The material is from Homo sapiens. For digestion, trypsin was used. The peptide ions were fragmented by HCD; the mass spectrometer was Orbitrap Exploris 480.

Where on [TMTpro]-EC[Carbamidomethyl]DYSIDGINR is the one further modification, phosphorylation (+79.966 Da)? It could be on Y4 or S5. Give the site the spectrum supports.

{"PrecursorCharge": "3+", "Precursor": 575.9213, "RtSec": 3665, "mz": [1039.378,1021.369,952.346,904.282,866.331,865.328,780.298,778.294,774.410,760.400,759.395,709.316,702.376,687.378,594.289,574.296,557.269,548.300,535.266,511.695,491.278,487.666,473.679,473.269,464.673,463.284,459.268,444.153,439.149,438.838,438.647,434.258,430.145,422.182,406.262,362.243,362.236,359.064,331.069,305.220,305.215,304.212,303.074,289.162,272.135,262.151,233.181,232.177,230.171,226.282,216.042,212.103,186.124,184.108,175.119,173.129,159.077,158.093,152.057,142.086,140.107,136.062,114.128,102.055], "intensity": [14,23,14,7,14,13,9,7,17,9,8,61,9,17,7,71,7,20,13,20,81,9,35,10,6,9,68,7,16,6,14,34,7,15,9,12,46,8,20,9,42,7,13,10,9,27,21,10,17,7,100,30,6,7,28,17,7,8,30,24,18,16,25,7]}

Result: site Y4, [TMTpro]-EC[Carbamidomethyl]DY[Phospho]SIDGINR. The site that agrees with y7 at 774.410 and b4 at 952.346 is Y4 and not S5.

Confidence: secure
Labelled peaks:
| m/z | ion |
|---|---|
| 102.06 | imm(E) |
| 158.09 | y1-NH3 |
| 175.12 | y1 |
| 216.04 | imm(Y(ph)) |
| 272.14 | y2-NH3 |
| 289.16 | y2 |
| 305.22 | tag ion |
| 406.26 | a1 |
| 434.26 | b1 |
| 444.15 | int(Y[Phospho]SI) |
| 459.27 | y4 |
| 557.27 | y5-NH3 |
| 574.30 | y5 |
| 594.29 | b2 |
| 687.38 | y6 |
| 709.32 | b3 |
| 774.41 | y7 |
| 952.35 | b4 |
| 1021.37 | b5-H2O |
| 1039.38 | b5 |